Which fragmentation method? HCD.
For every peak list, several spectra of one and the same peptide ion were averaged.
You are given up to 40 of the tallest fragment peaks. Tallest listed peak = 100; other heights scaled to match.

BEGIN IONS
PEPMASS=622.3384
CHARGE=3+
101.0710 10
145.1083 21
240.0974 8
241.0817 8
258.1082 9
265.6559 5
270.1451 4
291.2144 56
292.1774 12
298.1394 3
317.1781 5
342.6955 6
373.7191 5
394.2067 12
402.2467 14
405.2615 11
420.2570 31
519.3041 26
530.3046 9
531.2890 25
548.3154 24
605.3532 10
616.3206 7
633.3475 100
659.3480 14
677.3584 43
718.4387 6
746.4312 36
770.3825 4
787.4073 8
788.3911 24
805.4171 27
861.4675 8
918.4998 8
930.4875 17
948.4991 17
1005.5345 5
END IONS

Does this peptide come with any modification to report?
Yes, the peptide bears an iTRAQ 4-plex tag on the N-terminus and an iTRAQ 4-plex tag on K13.

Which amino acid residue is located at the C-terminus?
Residue: lysine (K).

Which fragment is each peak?
ion	m/z
y1	291.21
y2	420.26
y3	548.32
y4	677.36
y5	805.42
y6	918.50
y7	1005.53
b1	292.18
b2	405.26
b3	519.30
b4	633.35
b5	746.43
y2-H2O	402.25
y3-H2O	530.30
y3-NH3	531.29
y3-H2O++	265.66
y4-H2O	659.35
y5-NH3	788.39
y5-H2O++	394.21
b7-NH3	930.49
a4	605.35
a5	718.44
int(QE-H2O)	240.10
int(QE)	258.11
imm Q	101.07
whole tag	145.11

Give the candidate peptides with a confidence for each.
[+144.1021]-FLNNINSLQEQEK[+144.1021], 0.99

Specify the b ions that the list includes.
b1, b2, b3, b4 and b5.

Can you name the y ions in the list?
y1, y2, y3, y4, y5, y6 and y7.

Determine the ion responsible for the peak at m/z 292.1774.
m/z 292.1774 corresponds to b1, i.e. the first residue (F), charge 1+.